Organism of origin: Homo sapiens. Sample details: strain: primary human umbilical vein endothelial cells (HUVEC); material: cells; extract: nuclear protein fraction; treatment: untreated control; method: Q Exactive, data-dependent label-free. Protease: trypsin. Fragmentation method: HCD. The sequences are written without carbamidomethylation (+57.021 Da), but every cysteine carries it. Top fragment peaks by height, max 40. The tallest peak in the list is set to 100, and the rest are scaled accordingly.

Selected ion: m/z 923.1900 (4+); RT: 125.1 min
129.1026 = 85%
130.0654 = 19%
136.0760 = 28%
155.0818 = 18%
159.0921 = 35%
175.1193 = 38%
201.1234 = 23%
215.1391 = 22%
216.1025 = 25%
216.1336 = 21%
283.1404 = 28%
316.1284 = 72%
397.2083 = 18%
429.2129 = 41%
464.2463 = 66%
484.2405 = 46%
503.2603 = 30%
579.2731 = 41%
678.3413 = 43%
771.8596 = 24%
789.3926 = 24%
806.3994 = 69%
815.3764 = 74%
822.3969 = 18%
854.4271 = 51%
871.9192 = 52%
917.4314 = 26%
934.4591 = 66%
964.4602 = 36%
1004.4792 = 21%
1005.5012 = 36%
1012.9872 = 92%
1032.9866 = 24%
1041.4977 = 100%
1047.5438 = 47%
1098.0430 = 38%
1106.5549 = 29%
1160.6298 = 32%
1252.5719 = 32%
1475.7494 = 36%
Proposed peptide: KISENSYSLDDLEIGPGQLSSSTFDSEKNESRR picked at isotope +1
Est. probability: 85%
Close rivals: anything else [15%]
Formula: C154H246N44O61; Calculated monoisotopic mass: 3687.7500 Da; Bonds covered: 11 of 32; Protein match: LIM domain and actin-binding protein 1 (LIMA1, Q9UHB6); Taxon: Homo sapiens; Measured neutral mass: 3688.731 Da (M+1 peak)
Identified fragments:
175.1193 y1
1005.5012 y8
503.2603 y8^2+
771.8596 y13^2+
815.3764 y14^2+
871.9192 y15^2+
964.4602 y17^2+
1012.9872 y18^2+
1041.4977 y19^2+
1098.0430 y20^2+
822.3969 b7
1252.5719 b11
1004.4792 y18-NH3^2+
1032.9866 y19-NH3^2+
283.1404 internal PGQ
397.2083 internal EIGP
136.0760 Imm-Y